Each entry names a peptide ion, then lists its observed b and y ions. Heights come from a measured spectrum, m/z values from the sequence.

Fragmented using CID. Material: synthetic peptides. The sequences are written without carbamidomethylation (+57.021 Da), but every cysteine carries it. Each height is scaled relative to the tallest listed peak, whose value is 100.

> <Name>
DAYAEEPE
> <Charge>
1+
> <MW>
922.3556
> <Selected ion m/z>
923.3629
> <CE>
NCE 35
374.1558 / 21 = y3
503.1984 / 13 = y4
679.2570 / 5 = b6
737.2988 / 100 = y6
776.3098 / 44 = b7
808.3359 / 13 = y7

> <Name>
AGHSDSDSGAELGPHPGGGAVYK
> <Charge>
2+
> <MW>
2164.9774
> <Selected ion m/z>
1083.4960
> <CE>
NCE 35
353.1568 / 2 = b4
409.2445 / 2 = y3
468.1837 / 13 = b5
537.3031 / 5 = y5
555.2158 / 4 = b6
594.3246 / 5 = y6
651.3461 / 6 = y7
670.2427 / 31 = b7
748.3988 / 99 = y8
757.2747 / 10 = b8
758.3266 / 1 = b16²⁺
786.8373 / 1 = b17²⁺
814.2962 / 5 = b9
815.3480 / 3 = b18²⁺
843.8588 / 3 = b19²⁺
849.9077 / 6 = y18²⁺
879.3773 / 12 = b20²⁺
885.3333 / 25 = b10
907.4212 / 4 = y19²⁺
928.9116 / 42 = b21²⁺
950.9372 / 14 = y20²⁺
982.5105 / 24 = y10
1010.4432 / 77 = b22²⁺
1014.3759 / 42 = b11
1019.4667 / 66 = y21²⁺
1039.5320 / 72 = y11
1047.9774 / 5 = y22²⁺
1127.4600 / 56 = b12
1152.6160 / 45 = y12
1184.4814 / 21 = b13
1281.5342 / 22 = b14
1352.6957 / 9 = y14
1409.7172 / 22 = y15
1418.5931 / 100 = b15
1496.7493 / 79 = y16
1515.6459 / 2 = b16
1572.6674 / 5 = b17
1611.7761 / 9 = y17
1629.6888 / 4 = b18
1686.7102 / 2 = b19
1698.8082 / 40 = y18
1757.7474 / 5 = b20
1813.8351 / 9 = y19
1856.8158 / 6 = b21
1900.8672 / 10 = y20

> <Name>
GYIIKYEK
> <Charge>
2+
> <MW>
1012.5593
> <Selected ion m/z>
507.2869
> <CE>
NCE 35
147.1128 / 2 = y1
221.0921 / 26 = b2
276.1554 / 3 = y2
334.1761 / 41 = b3
340.7025 / 3 = y5²⁺
397.2445 / 81 = y6²⁺
434.2342 / 3 = b7²⁺
439.2187 / 32 = y3
447.2602 / 29 = b4
478.7762 / 19 = y7²⁺
567.3137 / 46 = y4
575.3552 / 3 = b5
680.3978 / 100 = y5
738.4185 / 5 = b6
793.4818 / 55 = y6
867.4611 / 17 = b7

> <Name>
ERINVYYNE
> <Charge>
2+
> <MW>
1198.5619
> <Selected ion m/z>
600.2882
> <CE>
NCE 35
262.1034 / 24 = y2
286.1510 / 5 = b2
306.6768 / 3 = b5²⁺
388.2085 / 11 = b6²⁺
399.2350 / 11 = b3
425.1667 / 32 = y3
469.7402 / 18 = b7²⁺
513.2780 / 16 = b4
526.7616 / 45 = b8²⁺
535.7669 / 29 = y8²⁺
588.2300 / 100 = y4
612.3464 / 84 = b5
687.2985 / 16 = y5
775.4097 / 66 = b6
801.3414 / 18 = y6
914.4254 / 8 = y7
938.4730 / 50 = b7
1052.5160 / 18 = b8

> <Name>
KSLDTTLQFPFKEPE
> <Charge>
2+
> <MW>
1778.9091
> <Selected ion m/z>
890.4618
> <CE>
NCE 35
329.2183 / 1 = b3
374.1558 / 4 = y3
444.2453 / 12 = b4
502.2508 / 22 = y4
545.2930 / 2 = b5
646.3406 / 4 = b6
649.3192 / 8 = y5
703.8876 / 6 = b12²⁺
726.3563 / 1 = y12²⁺
746.3719 / 32 = y6
759.4247 / 46 = b7
768.4089 / 100 = b13²⁺
816.9352 / 14 = b14²⁺
826.4143 / 5 = y14²⁺
1021.4989 / 3 = y8
1034.5516 / 40 = b9
1131.6045 / 2 = b10
1134.5830 / 4 = y9
1235.6306 / 4 = y10
1278.6729 / 13 = b11
1336.6783 / 15 = y11
1406.7678 / 16 = b12
1451.7053 / 2 = y12
1535.8104 / 24 = b13
1564.7893 / 2 = y13
1651.8214 / 4 = y14

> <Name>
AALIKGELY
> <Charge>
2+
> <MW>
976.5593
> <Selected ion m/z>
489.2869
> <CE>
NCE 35
143.0815 / 3 = b2
182.0812 / 44 = y1
256.1656 / 26 = b3
295.1652 / 22 = y2
342.2080 / 2 = b7²⁺
369.2496 / 32 = b4
398.7500 / 6 = b8²⁺
418.2498 / 91 = y7²⁺
453.7684 / 3 = y8²⁺
481.2293 / 27 = y4
497.3446 / 4 = b5
609.3243 / 36 = y5
683.4086 / 22 = b7
722.4083 / 45 = y6
796.4927 / 100 = b8
835.4924 / 51 = y7